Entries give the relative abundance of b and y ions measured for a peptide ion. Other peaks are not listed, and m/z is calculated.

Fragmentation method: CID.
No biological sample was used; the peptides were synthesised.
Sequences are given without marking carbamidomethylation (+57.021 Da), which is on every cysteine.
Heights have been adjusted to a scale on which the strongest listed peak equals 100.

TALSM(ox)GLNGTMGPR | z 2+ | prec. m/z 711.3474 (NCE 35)
272.172 16 y2
286.176 12 b3
329.193 54 y3
373.208 29 b4
423.219 9 y8 2+
460.234 25 y4
520.244 19 b5
525.247 31 y10 2+
561.281 27 y5
568.763 26 y11 2+
577.265 24 b6
690.349 63 b7
732.346 14 y7
804.392 100 b8
845.430 7 y8
861.413 35 b9
902.451 19 y9
962.461 9 b10
1049.487 30 y10
1093.502 27 b11
1136.519 22 y11
1150.523 3 b12
1247.576 12 b13
1249.603 3 y12

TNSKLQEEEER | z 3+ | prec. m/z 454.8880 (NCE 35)
175.119 7 y1
216.098 17 b2
216.116 17 b4 2+
217.106 3 y3 2+
272.658 2 b5 2+
281.627 1 y4 2+
303.130 2 b3
304.162 7 y2
336.687 2 b6 2+
346.148 1 y5 2+
401.209 7 b7 2+
431.225 4 b4
433.204 25 y3
466.720 2 y7 2+
530.251 1 b9 2+
530.767 7 y8 2+
544.309 9 b5
562.247 11 y4
574.283 100 y9 2+
594.773 6 b10 2+
631.305 28 y10 2+
672.367 2 b6
691.289 10 y5
801.410 1 b7
819.348 1 y6
930.453 1 b8
932.432 1 y7

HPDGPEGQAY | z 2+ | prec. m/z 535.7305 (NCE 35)
182.081 36 y1
235.119 4 b2
252.614 1 b5 2+
253.118 40 y2
317.135 1 b6 2+
345.646 1 b7 2+
350.146 1 b3
381.177 3 y3
407.167 3 b4
409.675 16 b8 2+
438.198 11 y4
445.194 100 b9 2+
504.220 6 b5
567.241 1 y5
633.263 19 b6
664.294 1 y6
690.284 5 b7
721.315 2 y7
818.343 74 b8
836.342 3 y8
889.380 70 b9
933.395 1 y9

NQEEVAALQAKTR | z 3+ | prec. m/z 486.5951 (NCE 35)
175.119 2 y1
238.153 1 y4 2+
243.109 11 b2
276.167 1 y2
302.182 1 y5 2+
358.724 3 y6 2+
372.151 5 b3
394.243 7 y7 2+
404.262 1 y3
429.761 16 y8 2+
475.299 100 y4
479.296 16 y9 2+
501.194 1 b4
543.817 31 y10 2+
591.809 1 b11 2+
600.262 3 b5
603.357 2 y5
608.338 100 y11 2+
642.333 1 b12 2+
671.299 1 b6
672.367 3 y12 2+
716.441 1 y6
742.337 1 b7
787.478 1 y7
855.421 1 b8
858.516 1 y8
957.584 1 y9
983.479 1 b9
1054.516 1 b10
1182.611 1 b11

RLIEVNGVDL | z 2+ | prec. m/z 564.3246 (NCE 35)
247.129 56 y2
270.192 2 b2
306.197 1 b5 2+
346.197 2 y3
363.219 1 b6 2+
383.277 12 b3
391.730 7 b7 2+
403.219 5 y4
441.264 30 b8 2+
498.777 82 b9 2+
512.319 11 b4
517.262 15 y5
611.388 28 b5
616.330 6 y6
725.430 15 b6
745.373 6 y7
782.452 15 b7
858.457 1 y8
881.520 100 b8
971.541 1 y9
996.547 19 b9

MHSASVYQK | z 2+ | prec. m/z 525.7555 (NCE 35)
257.608 1 b5 2+
269.107 54 b2
269.155 54 y4 2+
275.171 1 y2
307.142 1 b6 2+
356.139 6 b3
388.673 1 b7 2+
427.176 1 b4
438.235 3 y3
452.703 1 b8 2+
460.235 30 y8 2+
514.208 1 b5
537.303 2 y4
613.276 4 b6
624.335 6 y5
695.372 17 y6
776.340 3 b7
782.404 100 y7
904.398 6 b8
919.463 6 y8

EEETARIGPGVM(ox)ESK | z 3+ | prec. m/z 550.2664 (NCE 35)
182.097 1 y3 2+
234.145 8 y2
255.615 1 y4 2+
259.092 3 b2
358.664 1 b6 2+
363.187 2 y3
382.186 100 y7 2+
388.135 2 b3
410.697 29 y8 2+
415.206 1 b7 2+
443.717 4 b8 2+
467.239 19 y9 2+
489.183 1 b4
492.243 1 b9 2+
510.223 10 y4
545.290 9 y10 2+
560.220 1 b5
570.288 1 b11 2+
580.808 88 y11 2+
609.291 7 y5
631.332 73 y12 2+
666.313 12 y6
695.853 45 y13 2+
708.327 3 b13 2+
716.321 2 b6
751.843 2 b14 2+
760.375 19 y14 2+
763.365 74 y7
820.387 27 y8
829.405 1 b7
886.427 1 b8
933.471 6 y9
983.479 1 b9
1040.501 1 b10

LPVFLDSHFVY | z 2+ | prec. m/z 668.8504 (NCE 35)
211.144 2 b2
281.150 3 y2
310.213 3 b3
326.658 1 y5 2+
384.172 1 y6 2+
428.218 1 y3
455.245 17 b8 2+
457.281 5 b4
528.779 90 b9 2+
565.277 17 y4
570.365 6 b5
578.313 100 b10 2+
612.308 13 y10 2+
652.309 5 y5
685.392 6 b6
767.336 7 y6
772.424 1 b7
880.420 7 y7
909.483 11 b8
1027.488 10 y8
1056.551 17 b9
1126.557 5 y9
1155.620 18 b10
1223.609 2 y10